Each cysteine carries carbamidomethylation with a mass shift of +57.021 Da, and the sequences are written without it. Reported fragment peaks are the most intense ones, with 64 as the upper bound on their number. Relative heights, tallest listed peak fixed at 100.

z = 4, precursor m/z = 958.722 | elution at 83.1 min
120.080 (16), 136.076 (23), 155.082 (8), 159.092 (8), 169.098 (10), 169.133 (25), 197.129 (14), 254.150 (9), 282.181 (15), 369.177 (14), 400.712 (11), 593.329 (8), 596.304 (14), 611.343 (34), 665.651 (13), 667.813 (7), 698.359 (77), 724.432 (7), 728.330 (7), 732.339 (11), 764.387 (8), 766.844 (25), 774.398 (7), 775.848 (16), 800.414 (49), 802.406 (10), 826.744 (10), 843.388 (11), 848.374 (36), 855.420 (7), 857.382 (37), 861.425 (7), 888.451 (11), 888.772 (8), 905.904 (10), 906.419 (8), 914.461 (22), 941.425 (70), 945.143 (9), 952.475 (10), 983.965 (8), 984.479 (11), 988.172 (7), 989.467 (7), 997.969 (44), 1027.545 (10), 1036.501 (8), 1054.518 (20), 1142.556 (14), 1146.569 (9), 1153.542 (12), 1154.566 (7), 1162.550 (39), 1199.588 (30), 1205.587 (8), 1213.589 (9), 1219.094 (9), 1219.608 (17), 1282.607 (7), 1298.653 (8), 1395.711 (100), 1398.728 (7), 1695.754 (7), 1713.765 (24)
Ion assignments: immonium Y (136.076) | PG internal (155.082) | PA internal (169.098) | PV-CO internal (169.133) | PV internal (197.129) | PVG internal (254.150) | PAL internal (282.181) | PVGD internal (369.177) | y7 2+ (400.712) | PVGDLN internal (596.304) | PALLTD internal (611.343) | b18 3+ (665.651) | b12 2+ (667.813) | y13 2+ (698.359) | b13 2+ (732.339) | b14-H2O 2+ (766.844) | b14 2+ (775.848) | y7 (800.414) | b15-H2O 2+ (848.374) | b15 2+ (857.382) | b16 2+ (905.904) | y8 (914.461) | b17 2+ (941.425) | b18 2+ (997.969) | y9 (1027.545) | b19 2+ (1054.518) | y10 (1142.556) | b21-H2O 2+ (1153.542) | b21 2+ (1162.550) | y11 (1199.588) | b22 2+ (1219.094) | b11 (1219.608) | y12 (1298.653) | y13 (1395.711) | b15-H2O (1695.754) | b15 (1713.765)
Plausible peptides:
1. THVTLHGAELCDESYPALLTDIPVGDLNPGEQLEK (99%)
Modifications: only the fixed ones; Chemical formula: C167H263N43O58S; Theoretical neutral mass: 3830.8673 Da; Share of listed intensity explained: 79%; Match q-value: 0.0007; From protein: Trafficking protein particle complex subunit 11 (Trappc11, D3ZHI8); Taxon: Rattus norvegicus; Residues the ladder does not order: T1-C11, T20-D21, P29-K35

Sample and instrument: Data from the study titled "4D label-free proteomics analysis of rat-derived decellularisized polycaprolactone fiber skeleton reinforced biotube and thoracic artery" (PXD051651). In terms of species, the sample is from Rattus norvegicus. The study profiles the proteins in two decellularized rat-derived scaffolds to judge their capacity to induce vascular regeneration as vascular grafts. It compares a decellularized polycaprolactone fiber skeleton reinforced biotube with decellularized thoracic artery using label-free proteomics. Decellularized scaffolds trypsin-digested; peptides separated on EASY-nLC 1000 nano-UHPLC, NSI ionization, analysed label-free (4D) on Orbitrap Exploris 480. The sample: material: decellularized polycaprolactone fiber reinforced biotube. Protease for the digest: trypsin. Fragmentation by HCD.